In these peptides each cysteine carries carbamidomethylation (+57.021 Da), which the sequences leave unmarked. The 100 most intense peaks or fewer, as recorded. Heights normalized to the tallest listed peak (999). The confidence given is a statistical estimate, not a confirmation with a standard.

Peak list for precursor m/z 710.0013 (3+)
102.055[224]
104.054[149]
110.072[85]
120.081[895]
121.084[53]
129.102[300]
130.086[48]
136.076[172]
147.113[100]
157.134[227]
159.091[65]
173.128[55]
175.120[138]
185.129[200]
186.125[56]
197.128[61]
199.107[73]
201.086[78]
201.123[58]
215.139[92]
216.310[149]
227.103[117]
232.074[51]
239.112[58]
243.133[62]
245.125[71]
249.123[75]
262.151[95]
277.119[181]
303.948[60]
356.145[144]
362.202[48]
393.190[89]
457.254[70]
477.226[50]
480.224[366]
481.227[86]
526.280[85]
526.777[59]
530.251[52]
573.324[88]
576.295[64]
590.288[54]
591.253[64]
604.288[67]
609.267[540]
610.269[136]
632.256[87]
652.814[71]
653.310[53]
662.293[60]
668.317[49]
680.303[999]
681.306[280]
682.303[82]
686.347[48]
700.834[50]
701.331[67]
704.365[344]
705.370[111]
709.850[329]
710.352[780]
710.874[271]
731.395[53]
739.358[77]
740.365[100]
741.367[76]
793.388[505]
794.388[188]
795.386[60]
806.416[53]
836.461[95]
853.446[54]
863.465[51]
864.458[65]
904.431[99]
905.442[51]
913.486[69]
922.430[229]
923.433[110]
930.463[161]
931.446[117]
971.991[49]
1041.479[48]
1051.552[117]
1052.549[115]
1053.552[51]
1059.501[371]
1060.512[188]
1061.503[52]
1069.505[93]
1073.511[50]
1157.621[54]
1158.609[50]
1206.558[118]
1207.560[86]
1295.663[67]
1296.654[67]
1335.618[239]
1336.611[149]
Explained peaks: 175.120 y(1) +R, 262.151 y(2) +S, 393.190 y(3) +M, 480.224 y(4) +S, 609.267 y(5) +E, 680.303 y(6) +A, 793.388 y(7) +I, 922.430 y(8) +E, 1069.505 y(9) +F, 573.324 b(5), 704.365 b(6) +M, 930.463 b(8) +PE, 1059.501 b(9) +E, 530.251 b(9)(2+), 1206.558 b(10) +F, 1335.618 b(11) +E, 668.317 b(11)(2+), 245.125 y(2)-NH3, 591.253 y(5)-H2O, 662.293 y(6)-H2O, 904.431 y(8)-H2O, 686.347 b(6)-H2O, 157.134 int. IA-CO, 185.129 int. IA, 197.128 int. LT-H2O, 199.107 int. PE-CO, 201.086 int. AE, 215.139 int. LT, 227.103 int. PE, 243.133 int. EI, 249.123 int. EF-CO, 277.119 int. EF, 356.145 int. PEE, 632.256 int. PEEFE, 102.055 immonium E, 104.054 immonium M, 120.081 immonium F, 121.084 immonium F iso1, 481.227 y(4) iso1, 610.269 y(5) iso1, 681.306 y(6) iso1, 682.303 y(6) iso2, 705.370 b(6) iso1, 794.388 y(7) iso1, 795.386 y(7) iso2, 905.442 y(8)-H2O iso1, 923.433 y(8) iso1, 1060.512 b(9) iso1, 1207.560 b(10) iso1, 1336.611 b(11) iso1
Sequence: KLTTEMPEEFEIAESMSR, probability 99%
Formula: C90H146N22O33S2 | Precursor error: -2.0 ppm | Intensity explained: 65% | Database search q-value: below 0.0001 | Neutral mass: 2126.982 Da | Order not fixed by the main ion series: K1-E5, P7-E8

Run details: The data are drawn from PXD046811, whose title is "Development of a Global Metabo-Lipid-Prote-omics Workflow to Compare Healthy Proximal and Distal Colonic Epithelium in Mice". Sample source (organism): Mus musculus. For digestion, trypsin was used. The mass spectrometer used was Q Exactive HF-X, with HCD as the fragmentation method.